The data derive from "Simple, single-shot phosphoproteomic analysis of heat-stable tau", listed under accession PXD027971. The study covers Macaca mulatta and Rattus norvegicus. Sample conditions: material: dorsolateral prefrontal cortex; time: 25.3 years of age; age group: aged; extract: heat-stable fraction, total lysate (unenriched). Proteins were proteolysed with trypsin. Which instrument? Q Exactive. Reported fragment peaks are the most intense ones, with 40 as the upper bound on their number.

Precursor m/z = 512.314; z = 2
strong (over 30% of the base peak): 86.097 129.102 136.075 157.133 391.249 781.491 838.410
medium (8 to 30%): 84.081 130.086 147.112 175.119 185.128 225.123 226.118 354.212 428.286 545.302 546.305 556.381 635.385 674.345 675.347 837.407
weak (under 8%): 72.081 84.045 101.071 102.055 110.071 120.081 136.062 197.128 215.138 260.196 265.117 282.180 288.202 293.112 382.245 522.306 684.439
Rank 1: [+42.0106]-SLPQKPALK 0.99
Modified residues: acetylation on the N-terminus
Elemental formula: C47H82N12O13
Calculated mass: 1022.6124 Da
Bonds covered: 6 of 8
Neutral mass: 1022.613 Da
Residues whose order the peaks leave open: S1-L2, P6-A7
Ions assigned: 147.112 [y1+]; 260.196 [y2+]; 428.286 [y4+]; 556.381 [y5+]; 684.439 [y6+]; 781.491 [y7+]; 391.249 [y7++]; 129.102 [y1-H2O+]; 130.086 [y1-NH3+]; 225.123 [b2-H2O+]; 102.055 [a1+]; 215.138 [a2+]; 157.133 [internal AL-CO]; 185.128 [internal AL]; 226.118 [internal PQ]; 282.180 [internal PAL]; 354.212 [internal PQK]; 522.306 [internal PQKPA]; 635.385 [internal PQKPAL]; 84.045 [Q-NH3 immonium]; 84.081 [K-NH3 immonium]; 86.097 [L/I immonium]; 101.071 [Q immonium]